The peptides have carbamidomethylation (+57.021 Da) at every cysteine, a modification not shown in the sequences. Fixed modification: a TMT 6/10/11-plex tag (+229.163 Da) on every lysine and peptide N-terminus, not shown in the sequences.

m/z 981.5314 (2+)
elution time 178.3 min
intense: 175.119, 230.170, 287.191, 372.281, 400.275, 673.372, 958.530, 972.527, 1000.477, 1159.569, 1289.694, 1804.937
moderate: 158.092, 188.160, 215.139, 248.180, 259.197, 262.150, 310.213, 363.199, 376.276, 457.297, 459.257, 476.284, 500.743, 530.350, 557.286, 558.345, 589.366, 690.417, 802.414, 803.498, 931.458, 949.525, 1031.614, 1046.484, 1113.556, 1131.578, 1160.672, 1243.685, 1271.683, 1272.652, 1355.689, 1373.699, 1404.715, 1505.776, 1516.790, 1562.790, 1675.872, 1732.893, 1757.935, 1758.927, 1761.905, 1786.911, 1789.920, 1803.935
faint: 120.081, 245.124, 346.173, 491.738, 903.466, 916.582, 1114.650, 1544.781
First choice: GLGTDEES(fo)ILTLLTSR
How sure: very likely, 90%
Modifications: formylation on S8
Chemical formula: C81[13C]4H145N20[15N]O31
Precursor mass error: -1.9 ppm
Share of listed intensity explained: 68%
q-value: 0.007
Protein: Annexin A5 (ANXA5, P08758)
Location: 30-45
Organism: Homo sapiens
Measured neutral mass: 1961.048 Da
Matched peaks: 673.372 = b(5) | 230.170 = cleaved tag | 287.191 = b(1) | 1289.694 = y(11) | 400.275 = b(2) | 372.281 = a(2) | 1159.569 = b(9) | 175.119 = y(1) | 972.527 = precursor-H2O^2 | 1046.484 = b(8) | 1355.689 = b(11)-H2O | 1562.790 = y(14) | 931.458 = b(7) | 457.297 = b(3) | 1272.652 = b(10) | 1373.699 = b(11) | 802.414 = b(6) | 259.197 = a(1) | 558.345 = b(4) | 363.199 = y(3) | 1404.715 = y(12) | 690.417 = y(6) | 215.139 = int(LT) | 158.092 = y(1)-NH3 | 1031.614 = y(9) | 589.366 = y(5) | 1675.872 = y(15) | 262.150 = y(2) | 476.284 = y(4) | 530.350 = a(4) | 1505.776 = y(13) | 1271.683 = y(11)-H2O | 803.498 = y(7) | 459.257 = y(4)-NH3 | 1131.578 = a(9) | 346.173 = y(3)-NH3 | 916.582 = y(8) | 903.466 = a(7) | 1544.781 = y(14)-H2O | 245.124 = y(2)-NH3

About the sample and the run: Biological source: Homo sapiens. Proteolysis: trypsin. Spectra from Q Exactive, fragmentation method HCD.